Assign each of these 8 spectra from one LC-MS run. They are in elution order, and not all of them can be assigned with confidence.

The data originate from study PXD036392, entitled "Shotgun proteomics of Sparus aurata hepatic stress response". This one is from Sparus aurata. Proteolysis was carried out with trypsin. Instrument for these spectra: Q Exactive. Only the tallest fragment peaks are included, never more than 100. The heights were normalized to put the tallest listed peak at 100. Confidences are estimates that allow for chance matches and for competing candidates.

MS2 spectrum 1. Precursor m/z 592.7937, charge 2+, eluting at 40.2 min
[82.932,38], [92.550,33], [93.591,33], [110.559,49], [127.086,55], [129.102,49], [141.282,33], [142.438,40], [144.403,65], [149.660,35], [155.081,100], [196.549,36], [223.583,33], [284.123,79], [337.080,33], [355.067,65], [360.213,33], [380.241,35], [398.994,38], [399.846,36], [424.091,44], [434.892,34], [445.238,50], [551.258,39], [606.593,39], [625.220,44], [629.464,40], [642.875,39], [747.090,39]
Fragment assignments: a_2 = 127.086; y_1-H2O = 129.102; b_2 = 155.081; b_3 = 284.123; y_5 = 445.238
ID: GPEVDIEGPSGK
Match confidence: fairly high, 90%
Could also be: none found
Modified residues: none
Monoisotopic mass: 1183.5721 Da
Backbone bonds with an ion: 3 of 11
Source protein: AHNAK nucleoprotein (AHNAK, A0A671VWS5)

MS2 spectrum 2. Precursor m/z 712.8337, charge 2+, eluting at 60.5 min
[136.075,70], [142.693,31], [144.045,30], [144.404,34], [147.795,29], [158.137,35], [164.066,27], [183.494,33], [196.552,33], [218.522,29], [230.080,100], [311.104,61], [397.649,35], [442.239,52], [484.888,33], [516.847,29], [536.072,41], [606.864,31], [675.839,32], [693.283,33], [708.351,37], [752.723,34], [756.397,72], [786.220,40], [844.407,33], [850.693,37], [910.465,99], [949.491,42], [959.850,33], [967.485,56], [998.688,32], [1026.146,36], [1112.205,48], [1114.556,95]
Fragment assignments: immonium Y = 136.075; b_2 = 311.104; y_7 = 756.397; y_9 = 910.465; y_10-H2O = 949.491; y_10 = 967.485; y_11 = 1114.556
ID: YM(+15.99)FGPGPSNVPSR
Match confidence: fairly high, 90%
Could also be: none found
Modified residues: oxidation on M2
Monoisotopic mass: 1423.6554 Da
Backbone bonds with an ion: 4 of 12
Source protein: Alanine--glyoxylate aminotransferase (AGXT, A0A671VS72)

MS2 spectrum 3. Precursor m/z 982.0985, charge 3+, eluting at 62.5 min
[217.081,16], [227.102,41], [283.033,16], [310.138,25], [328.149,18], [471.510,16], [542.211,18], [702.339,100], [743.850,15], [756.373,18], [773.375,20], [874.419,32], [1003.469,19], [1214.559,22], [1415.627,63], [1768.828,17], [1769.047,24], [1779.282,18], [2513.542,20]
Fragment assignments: a_2 = 217.081; internal-PE = 227.102; internal-PET-H2O = 310.138; internal-PET = 328.149; b_5-H2O = 542.211; y_7 = 702.339; y_8 = 773.375; y_9 = 874.419; y_10 = 1003.469; y_14 = 1415.627
ID: DEVSEAEQTAAPETAPEGEETAPAGSENK
Match confidence: low, 60%
Could also be: none found

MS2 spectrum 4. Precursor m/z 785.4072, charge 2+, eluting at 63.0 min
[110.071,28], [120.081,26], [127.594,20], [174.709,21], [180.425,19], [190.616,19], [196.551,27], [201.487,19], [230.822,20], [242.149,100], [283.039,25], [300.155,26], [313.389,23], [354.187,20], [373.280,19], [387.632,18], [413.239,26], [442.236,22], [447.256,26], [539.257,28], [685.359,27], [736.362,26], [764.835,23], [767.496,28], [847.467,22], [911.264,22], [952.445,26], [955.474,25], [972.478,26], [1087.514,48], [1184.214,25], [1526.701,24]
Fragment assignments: immonium H = 110.071; b_3 = 242.149; y_4 = 447.256; y_6 = 685.359; y_8 = 972.478; y_9 = 1087.514
ID: AGIIQDTWHTATQK
Match confidence: fairly high, 90%
Could also be: none found
Modified residues: none
Monoisotopic mass: 1568.7947 Da
Backbone bonds with an ion: 5 of 13
Source protein: Ribosome binding protein 1a (RRBP1, A0A671YV38)

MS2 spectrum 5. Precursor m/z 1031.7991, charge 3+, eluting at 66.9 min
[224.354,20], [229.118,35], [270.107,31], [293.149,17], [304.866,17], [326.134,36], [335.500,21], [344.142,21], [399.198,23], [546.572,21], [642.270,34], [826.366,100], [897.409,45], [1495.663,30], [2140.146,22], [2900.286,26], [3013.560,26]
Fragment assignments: b_2 = 229.118; internal-PGD = 270.107; b_3-H2O = 326.134; b_3 = 344.142; y_3 = 399.198; y_7 = 826.366; y_8 = 897.409; y_14 = 1495.663
ID: EVDLSPGDAEATPTQSPGDSELAPSQDHDK
Match confidence: low, 60%
Could also be: none found

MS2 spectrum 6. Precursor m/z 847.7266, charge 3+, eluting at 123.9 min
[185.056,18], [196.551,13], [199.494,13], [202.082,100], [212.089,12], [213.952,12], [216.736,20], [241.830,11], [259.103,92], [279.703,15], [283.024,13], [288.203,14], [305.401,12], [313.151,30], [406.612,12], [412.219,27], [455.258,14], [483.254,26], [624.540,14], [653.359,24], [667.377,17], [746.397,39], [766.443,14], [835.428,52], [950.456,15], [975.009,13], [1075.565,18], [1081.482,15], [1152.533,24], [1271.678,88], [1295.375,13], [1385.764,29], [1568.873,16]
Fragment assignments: y_2 = 288.203; y_7 = 835.428; y_8 = 950.456; y_10 = 1152.533
ID: QAYTGNNPSQVQTAMDGFEDVIR
Match confidence: low, 60%
Could also be: none found
Probably co-isolated: NSGMPSGAVAVAILPVTLDTPMNRK [z=3] - b_2 = 202.082; b_3 = 259.103; y_6 = 746.397; y_11 = 1271.678; y_14 = 1568.873

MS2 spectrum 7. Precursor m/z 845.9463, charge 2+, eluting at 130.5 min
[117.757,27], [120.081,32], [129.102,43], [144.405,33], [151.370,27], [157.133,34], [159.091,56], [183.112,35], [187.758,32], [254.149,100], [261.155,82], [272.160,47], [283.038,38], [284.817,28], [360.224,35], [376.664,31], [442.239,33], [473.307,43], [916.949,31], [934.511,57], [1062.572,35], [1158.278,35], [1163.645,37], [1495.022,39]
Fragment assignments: immonium F = 120.081; y_1-H2O = 129.102; immonium W = 159.091; b_2-H2O = 183.112; b_3-H2O = 254.149; y_2 = 261.155; b_3 = 272.160; y_3 = 360.224; y_4 = 473.307; y_7 = 934.511; y_8 = 1062.572
ID: LSALDEQWQFLVNK
Match confidence: fairly high, 90%
Could also be: none found
Modified residues: none
Monoisotopic mass: 1689.8726 Da
Backbone bonds with an ion: 6 of 13
Source protein: Spectrin alpha chain, non-erythrocytic 1 (SPTAN1, A0A671Y1K4)

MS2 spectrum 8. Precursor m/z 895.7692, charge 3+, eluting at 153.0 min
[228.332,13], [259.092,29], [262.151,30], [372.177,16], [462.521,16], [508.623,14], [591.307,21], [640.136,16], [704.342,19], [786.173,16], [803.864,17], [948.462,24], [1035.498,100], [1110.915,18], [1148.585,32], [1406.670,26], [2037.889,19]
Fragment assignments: internal-EE = 259.092; y_2 = 262.151; internal-ELE = 372.177; y_5 = 591.307; y_8 = 948.462; b_9 = 1035.498; b_10 = 1148.585; b_12 = 1406.670
ID: EAIQHIVDELEEMISEDITLDSR
Match confidence: fairly high, 90%
Could also be: none found
Modified residues: none
Monoisotopic mass: 2684.2851 Da
Backbone bonds with an ion: 6 of 22
Source protein: Vigilin (HDLBP, A0A671VJ82)